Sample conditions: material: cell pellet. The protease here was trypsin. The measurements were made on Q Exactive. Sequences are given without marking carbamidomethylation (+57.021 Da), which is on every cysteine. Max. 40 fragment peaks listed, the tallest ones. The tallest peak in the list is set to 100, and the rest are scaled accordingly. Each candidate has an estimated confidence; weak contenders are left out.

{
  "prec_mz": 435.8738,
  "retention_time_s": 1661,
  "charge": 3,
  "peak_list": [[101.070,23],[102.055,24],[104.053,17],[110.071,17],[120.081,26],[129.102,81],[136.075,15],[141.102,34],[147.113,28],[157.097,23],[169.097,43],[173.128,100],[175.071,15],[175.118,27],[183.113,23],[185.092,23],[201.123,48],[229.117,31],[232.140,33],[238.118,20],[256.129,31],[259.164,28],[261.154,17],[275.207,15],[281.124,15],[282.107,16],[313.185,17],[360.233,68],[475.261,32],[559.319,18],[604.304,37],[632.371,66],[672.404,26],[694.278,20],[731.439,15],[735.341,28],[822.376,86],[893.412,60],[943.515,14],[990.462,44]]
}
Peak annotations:
* 102.06 = immonium E
* 104.05 = immonium M
* 129.10 = y1-H2O+
* 147.11 = y1+
* 201.12 = a2+
* 229.12 = b2+
* 238.12 = internal SPA-H2O
* 256.13 = internal SPA
* 360.23 = y3+
* 475.26 = y4+
* 604.30 = y5+
* 735.34 = y6+
* 822.38 = y7+
* 893.41 = y8+
* 990.46 = y9+
Possible peptides:
1. IDSPASMEN[Deamidated]GRK	99%
Mods: deamidation on N9 | Molecular formula: C52H88N16O21S | Cleavages seen: 9 of 11 | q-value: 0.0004 | Measured neutral mass: 1304.600 Da